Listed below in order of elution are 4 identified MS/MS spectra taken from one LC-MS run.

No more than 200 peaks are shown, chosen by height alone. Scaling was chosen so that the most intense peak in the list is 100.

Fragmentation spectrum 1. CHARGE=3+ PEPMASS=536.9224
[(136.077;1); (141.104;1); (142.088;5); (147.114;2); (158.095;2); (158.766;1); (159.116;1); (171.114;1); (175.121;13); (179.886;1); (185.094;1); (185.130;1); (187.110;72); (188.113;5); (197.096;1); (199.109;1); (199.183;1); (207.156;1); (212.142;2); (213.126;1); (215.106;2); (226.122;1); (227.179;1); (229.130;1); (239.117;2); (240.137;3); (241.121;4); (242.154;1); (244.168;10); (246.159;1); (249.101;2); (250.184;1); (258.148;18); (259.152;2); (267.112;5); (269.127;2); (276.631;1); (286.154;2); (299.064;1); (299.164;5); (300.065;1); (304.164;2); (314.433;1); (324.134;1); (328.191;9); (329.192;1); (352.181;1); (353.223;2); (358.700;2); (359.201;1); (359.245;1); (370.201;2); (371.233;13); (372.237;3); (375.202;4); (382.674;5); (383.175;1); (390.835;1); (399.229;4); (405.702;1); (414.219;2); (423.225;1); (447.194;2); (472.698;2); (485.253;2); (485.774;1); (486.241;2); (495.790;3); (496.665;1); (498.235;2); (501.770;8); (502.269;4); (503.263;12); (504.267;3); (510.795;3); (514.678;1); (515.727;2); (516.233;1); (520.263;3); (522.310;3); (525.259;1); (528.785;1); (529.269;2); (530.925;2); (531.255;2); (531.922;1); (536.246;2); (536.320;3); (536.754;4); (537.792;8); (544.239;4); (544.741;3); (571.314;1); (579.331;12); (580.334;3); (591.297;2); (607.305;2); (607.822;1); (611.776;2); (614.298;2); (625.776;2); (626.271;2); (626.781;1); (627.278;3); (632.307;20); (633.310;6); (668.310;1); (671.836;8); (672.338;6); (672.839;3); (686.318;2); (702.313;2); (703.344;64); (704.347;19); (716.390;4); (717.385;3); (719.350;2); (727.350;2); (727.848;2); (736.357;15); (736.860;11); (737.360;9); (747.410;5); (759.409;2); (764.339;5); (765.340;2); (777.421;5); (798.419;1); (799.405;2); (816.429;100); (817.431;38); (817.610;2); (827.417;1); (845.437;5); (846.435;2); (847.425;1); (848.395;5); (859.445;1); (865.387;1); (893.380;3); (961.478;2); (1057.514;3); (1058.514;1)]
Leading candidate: HEERPDEHGYIAR
Match probability: 0.99
Not ruled out: none in contention
Chemical formula: C68H101N23O23 | Theoretical neutral mass: 1607.7441 Da | Matched intensity: 23%
Fragment ions:
136.077  imm. Y
158.095  y1-NH3
175.121  y1
229.130  y2-NH3
239.117  a2
246.159  y2
249.101  b2-H2O
267.112  b2
276.631  b4 2+
358.700  y6 2+
359.201  y6 2+ M+1
359.245  y3
382.674  b6 2+
383.175  b6 2+ M+1
414.219  y7-H2O 2+
423.225  y7 2+
447.194  b7 2+
515.727  b8 2+
516.233  b8 2+ M+1
520.263  y9-H2O 2+
522.310  y4
529.269  y9 2+
530.925  precursor-H2O 3+
531.255  precursor-NH3 3+
544.239  b9 2+
544.741  b9 2+ M+1
579.331  y5
580.334  y5 M+1
607.305  y10 2+
625.776  b10 2+
671.836  y11 2+
672.338  y11 2+ M+1
672.839  y11 2+ M+2
716.390  y6
727.350  y12-H2O 2+
727.848  y12-H2O 2+ M+1
736.357  y12 2+
736.860  y12 2+ M+1
737.360  y12 2+ M+2
764.339  b6
765.340  b6 M+1
827.417  y7-H2O
845.437  y7
846.435  y7 M+1
865.387  a7
893.380  b7
1057.514  y9
1058.514  y9 M+1

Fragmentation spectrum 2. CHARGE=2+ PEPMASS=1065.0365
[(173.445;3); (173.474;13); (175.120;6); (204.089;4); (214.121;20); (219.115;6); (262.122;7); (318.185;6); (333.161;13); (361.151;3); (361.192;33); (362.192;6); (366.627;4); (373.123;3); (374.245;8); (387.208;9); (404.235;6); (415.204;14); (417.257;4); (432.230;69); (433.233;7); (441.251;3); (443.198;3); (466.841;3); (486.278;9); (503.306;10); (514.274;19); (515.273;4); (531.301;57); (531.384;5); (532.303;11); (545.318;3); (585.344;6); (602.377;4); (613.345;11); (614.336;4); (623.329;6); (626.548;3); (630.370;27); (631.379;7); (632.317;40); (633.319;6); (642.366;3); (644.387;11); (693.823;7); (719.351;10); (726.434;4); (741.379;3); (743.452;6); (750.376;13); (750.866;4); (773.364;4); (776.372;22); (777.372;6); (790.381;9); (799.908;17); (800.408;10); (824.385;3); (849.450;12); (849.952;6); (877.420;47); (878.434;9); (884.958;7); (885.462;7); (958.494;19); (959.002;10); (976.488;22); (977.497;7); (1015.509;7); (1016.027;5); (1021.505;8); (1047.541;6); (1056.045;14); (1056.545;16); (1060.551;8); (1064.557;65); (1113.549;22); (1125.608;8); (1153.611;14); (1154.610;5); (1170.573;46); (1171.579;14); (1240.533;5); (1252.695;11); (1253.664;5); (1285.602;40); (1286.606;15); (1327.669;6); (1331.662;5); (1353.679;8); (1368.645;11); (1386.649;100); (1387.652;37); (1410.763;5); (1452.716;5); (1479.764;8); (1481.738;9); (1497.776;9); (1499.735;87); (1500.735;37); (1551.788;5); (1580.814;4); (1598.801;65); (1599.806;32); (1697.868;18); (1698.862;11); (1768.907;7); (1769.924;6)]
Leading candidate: VNFAVVITDGHVTGSPC(+58.01)GGIK
Match probability: 0.99
Not ruled out: none in contention
Chemical formula: C93H149N25O30S | Theoretical neutral mass: 2128.0623 Da | Matched intensity: 83%
Fragment ions:
214.121  b2
219.115  int. FA
262.122  int. NF
318.185  int. FAV
333.161  int. NFA
361.192  b3
373.123  int. PC(+58.01)GG
374.245  y4
404.235  a4
415.204  b4-NH3
417.257  int. FAVV
432.230  b4
433.233  b4 M+1
503.306  a5
514.274  b5-NH3
515.273  b5-NH3 M+1
531.301  b5
532.303  b5 M+1
602.377  a6
613.345  b6-NH3
630.370  b6
631.379  b6 M+1
632.317  y6
633.319  y6 M+1
693.823  y14 2+
719.351  y7
726.434  b7-NH3
743.452  b7
750.376  y15 2+
776.372  y8
777.372  y8 M+1
799.908  y16 2+
800.408  y16 2+ M+1
849.450  y17 2+
849.952  y17 2+ M+1
877.420  y9
878.434  b17 2+
884.958  y18 2+
885.462  y18 2+ M+1
958.494  y19 2+
959.002  y19 2+ M+1
976.488  y10
977.497  y10 M+1
1015.509  y20 2+
1056.045  precursor-H2O 2+
1056.545  precursor-H2O 2+ M+1
1113.549  y11
1153.611  b11
1154.610  b11 M+1
1170.573  y12
1171.579  y12 M+1
1252.695  b12
1285.602  y13
1286.606  y13 M+1
1368.645  y14-H2O
1386.649  y14
1387.652  y14 M+1
1410.763  b14
1479.764  b15-H2O
1481.738  y15-H2O
1497.776  b15
1499.735  y15
1500.735  y15 M+1
1580.814  y16-H2O
1598.801  y16
1599.806  y16 M+1
1697.868  y17
1698.862  y17 M+1
1768.907  y18
1769.924  y18 M+1

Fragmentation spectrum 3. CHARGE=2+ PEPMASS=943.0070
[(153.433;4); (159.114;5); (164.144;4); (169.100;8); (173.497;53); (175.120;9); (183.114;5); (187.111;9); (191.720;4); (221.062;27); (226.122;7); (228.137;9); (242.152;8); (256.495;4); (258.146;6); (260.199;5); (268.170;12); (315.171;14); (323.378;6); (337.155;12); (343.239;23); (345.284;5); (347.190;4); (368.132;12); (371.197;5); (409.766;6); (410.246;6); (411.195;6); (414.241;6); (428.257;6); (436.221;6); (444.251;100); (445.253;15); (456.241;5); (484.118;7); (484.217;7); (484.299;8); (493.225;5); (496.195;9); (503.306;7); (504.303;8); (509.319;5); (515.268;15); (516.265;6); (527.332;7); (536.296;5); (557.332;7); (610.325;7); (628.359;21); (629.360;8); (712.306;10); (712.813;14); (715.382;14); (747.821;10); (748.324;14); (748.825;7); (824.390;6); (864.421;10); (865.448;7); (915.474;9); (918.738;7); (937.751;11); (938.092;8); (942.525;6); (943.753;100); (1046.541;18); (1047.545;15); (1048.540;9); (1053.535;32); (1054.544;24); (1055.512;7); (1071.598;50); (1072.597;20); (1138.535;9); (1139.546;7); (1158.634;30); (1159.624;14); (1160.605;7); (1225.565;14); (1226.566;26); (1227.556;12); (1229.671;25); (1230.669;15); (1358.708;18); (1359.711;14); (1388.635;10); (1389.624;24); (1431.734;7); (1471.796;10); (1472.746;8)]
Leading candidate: VSVQLEASPAFQAIPAEK
Match probability: 0.99
Not ruled out: none in contention
Chemical formula: C85H137N21O27 | Theoretical neutral mass: 1883.9993 Da | Matched intensity: 35%
Fragment ions:
159.114  a2
169.100  b2-H2O
187.111  b2
258.146  y2-H2O
268.170  b3-H2O
315.171  int. SVQ
347.190  y3
371.197  int. QLE
410.246  int. QAIP
414.241  b4
428.257  int. SVQL
444.251  y4
445.253  y4 M+1
509.319  b5-H2O
515.268  int. PAFQA
527.332  b5
536.296  y10 2+
557.332  y5
1071.598  y10
1072.597  y10 M+1
1158.634  y11
1229.671  y12
1230.669  y12 M+1
1358.708  y13
1359.711  y13 M+1
1471.796  y14

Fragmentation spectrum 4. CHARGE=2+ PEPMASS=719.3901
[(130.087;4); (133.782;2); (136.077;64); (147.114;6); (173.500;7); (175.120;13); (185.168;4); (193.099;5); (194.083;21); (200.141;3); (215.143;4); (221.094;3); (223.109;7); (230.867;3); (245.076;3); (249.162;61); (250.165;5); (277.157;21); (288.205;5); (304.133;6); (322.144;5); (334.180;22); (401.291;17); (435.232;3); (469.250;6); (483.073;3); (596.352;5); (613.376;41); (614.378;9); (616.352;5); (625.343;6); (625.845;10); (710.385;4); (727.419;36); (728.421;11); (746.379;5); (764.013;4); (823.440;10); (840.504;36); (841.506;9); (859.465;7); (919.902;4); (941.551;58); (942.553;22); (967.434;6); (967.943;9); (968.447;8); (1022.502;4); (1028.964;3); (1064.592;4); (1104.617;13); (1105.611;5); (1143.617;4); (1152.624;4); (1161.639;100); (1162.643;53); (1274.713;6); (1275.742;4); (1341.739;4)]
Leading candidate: YLGYTLNPDLIR
Match probability: 0.99
Not ruled out: none in contention
Chemical formula: C67H104N16O19 | Theoretical neutral mass: 1436.7664 Da | Matched intensity: 80%
Fragment ions:
136.077  imm. Y
175.120  y1
193.099  int. GY-CO
215.143  int. TL
221.094  int. GY
249.162  a2
250.165  a2 M+1
277.157  b2
288.205  y2
304.133  int. GYT-H2O
322.144  int. GYT
334.180  b3
401.291  y3
435.232  int. LGYT
596.352  y5-NH3
613.376  y5
614.378  y5 M+1
710.385  precursor-H2O 2+
727.419  y6
728.421  y6 M+1
840.504  y7
841.506  y7 M+1
941.551  y8
942.553  y8 M+1
1104.617  y9
1105.611  y9 M+1
1143.617  y10-H2O
1161.639  y10
1162.643  y10 M+1
1274.713  y11

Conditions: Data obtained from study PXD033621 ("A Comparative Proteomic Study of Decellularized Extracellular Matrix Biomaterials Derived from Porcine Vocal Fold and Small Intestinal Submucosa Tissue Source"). The sample was prepared from Sus scrofa. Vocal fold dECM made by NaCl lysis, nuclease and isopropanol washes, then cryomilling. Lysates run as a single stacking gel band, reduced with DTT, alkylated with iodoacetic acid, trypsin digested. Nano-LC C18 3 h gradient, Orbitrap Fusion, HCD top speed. The sample: material: small intestinal submucosa; treatment: decellularized (commercial). The proteins underwent trypsin digestion. Acquisition instrument: Orbitrap Fusion.